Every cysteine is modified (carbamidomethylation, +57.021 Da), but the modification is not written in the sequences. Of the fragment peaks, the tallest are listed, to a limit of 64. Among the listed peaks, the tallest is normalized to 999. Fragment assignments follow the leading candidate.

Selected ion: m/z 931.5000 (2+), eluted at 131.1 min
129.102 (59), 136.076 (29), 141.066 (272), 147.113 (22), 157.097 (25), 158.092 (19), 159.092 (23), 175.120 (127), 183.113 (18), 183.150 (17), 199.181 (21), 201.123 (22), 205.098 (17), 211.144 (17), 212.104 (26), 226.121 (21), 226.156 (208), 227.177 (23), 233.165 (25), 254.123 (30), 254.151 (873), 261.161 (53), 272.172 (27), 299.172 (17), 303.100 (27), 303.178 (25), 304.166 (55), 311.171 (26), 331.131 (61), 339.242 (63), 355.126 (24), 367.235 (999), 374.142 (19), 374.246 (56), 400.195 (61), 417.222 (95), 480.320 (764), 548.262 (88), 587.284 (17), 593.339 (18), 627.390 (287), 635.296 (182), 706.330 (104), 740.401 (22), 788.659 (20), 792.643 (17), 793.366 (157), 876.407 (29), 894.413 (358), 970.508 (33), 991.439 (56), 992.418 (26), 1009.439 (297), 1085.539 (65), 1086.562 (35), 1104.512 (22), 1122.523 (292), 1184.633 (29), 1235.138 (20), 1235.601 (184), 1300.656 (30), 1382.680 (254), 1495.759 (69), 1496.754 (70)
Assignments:
175.120	y1 +R
303.178	y2 +Q
417.222	y3 +N
548.262	y4 +M
635.296	y5 +S
706.330	y6 +A
793.366	y7 +S
894.413	y8 +T
1009.439	y9 +D
1122.523	y10 +I
1235.601	y11 +L
1382.680	y12 +F
1495.759	y13 +L
141.066	b1 +(+43.01)-P
254.151	b2 +I
367.235	b3 +L
480.320	b4 +L
627.390	b5 +F
158.092	y1-NH3
400.195	y3-NH3
876.407	y8-H2O
992.418	y9-NH3
1104.512	y10-H2O
226.156	a2
339.242	a3
199.181	int IL-CO
227.177	int IL
233.165	int LF-CO
261.161	int LF
374.246	int LLF
1496.754	y13+i
Possible sequences:
  (+43.01)-PILLFLIDTSASMNQR (very strong, 99%)
Modified residues: carbamylation on the N-terminus
Matched intensity: 87%
Cleavages seen: 15 of 15
Residues whose order the peaks leave open: none

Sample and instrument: The sample analysed here came from Homo sapiens. Sample details: method: shotgun proteomics, Q Exactive. Peptides were generated by digestion with trypsin. Which fragmentation method? HCD.